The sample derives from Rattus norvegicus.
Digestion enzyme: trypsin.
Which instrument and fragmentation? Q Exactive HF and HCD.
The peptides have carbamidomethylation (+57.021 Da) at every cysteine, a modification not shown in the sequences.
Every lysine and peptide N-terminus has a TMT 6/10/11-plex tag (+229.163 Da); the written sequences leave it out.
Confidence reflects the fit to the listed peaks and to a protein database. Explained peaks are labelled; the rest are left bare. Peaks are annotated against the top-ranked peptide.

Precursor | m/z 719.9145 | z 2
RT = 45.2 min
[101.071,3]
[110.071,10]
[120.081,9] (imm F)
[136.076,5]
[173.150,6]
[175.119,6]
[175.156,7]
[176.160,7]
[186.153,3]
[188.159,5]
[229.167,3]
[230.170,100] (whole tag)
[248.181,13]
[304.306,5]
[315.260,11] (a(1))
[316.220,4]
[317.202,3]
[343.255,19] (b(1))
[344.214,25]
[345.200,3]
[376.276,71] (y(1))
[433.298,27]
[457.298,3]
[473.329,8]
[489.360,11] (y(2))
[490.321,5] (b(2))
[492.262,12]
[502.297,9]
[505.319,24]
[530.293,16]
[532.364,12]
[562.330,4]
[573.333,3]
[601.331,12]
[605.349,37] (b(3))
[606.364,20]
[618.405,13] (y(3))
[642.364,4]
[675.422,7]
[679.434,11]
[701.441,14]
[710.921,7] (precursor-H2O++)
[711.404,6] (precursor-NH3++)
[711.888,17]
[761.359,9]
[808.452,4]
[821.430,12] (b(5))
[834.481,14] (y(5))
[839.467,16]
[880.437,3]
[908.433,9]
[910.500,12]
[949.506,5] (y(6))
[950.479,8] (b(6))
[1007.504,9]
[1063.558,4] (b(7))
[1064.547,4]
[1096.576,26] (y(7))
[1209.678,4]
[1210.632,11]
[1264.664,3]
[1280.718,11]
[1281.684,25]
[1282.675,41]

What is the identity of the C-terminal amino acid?
K (lysine).

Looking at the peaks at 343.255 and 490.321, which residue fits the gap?
The peaks are 147.066 apart, matching phenylalanine (F) with residue mass 147.068.

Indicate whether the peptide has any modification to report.
Nope.

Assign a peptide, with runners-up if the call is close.
1) IFDTDELK: 99%
Likely co-fragmented peptide: NWACFVGK (2+), giving y(2) 433.298, b(2) 530.293, y(3) 532.364, b(3) 601.331, y(4) 679.434, b(4) 761.359, y(5) 839.467, b(5) 908.433, y(6) 910.500, b(6) 1007.504